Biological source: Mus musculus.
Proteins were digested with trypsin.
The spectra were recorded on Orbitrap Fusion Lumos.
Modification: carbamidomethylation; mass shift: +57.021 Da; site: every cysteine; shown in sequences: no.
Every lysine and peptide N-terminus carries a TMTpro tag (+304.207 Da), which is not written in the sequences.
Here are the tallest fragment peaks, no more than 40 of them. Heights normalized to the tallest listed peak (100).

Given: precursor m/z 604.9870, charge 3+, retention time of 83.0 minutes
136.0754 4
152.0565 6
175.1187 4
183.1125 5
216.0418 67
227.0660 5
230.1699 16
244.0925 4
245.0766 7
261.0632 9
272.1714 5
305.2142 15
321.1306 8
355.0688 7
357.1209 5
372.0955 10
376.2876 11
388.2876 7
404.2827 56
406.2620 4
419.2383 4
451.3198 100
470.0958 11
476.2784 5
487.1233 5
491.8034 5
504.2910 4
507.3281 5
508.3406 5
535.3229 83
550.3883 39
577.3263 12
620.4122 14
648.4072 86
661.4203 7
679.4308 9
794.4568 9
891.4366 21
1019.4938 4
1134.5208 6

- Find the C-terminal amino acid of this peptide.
  The residue is lysine (K).

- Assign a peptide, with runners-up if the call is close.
  VMIY[Phospho]QDEVK
ID confidence: almost certain, 99%

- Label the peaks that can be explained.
  imm(Y)	136.0754
imm(Y(ph))	216.0418
internal DE-18	227.0660
internal QD	244.0925
internal DE	245.0766
whole tag	305.2142
internal IY[Phospho]	357.1209
internal Y[Phospho]Q	372.0955
a1	376.2876
b1	404.2827
y1	451.3198
internal Y[Phospho]QD	487.1233
a2	507.3281
b2	535.3229
y2	550.3883
a3	620.4122
b3	648.4072
y3-18	661.4203
y3	679.4308
y4	794.4568
b4	891.4366
b5	1019.4938
b6	1134.5208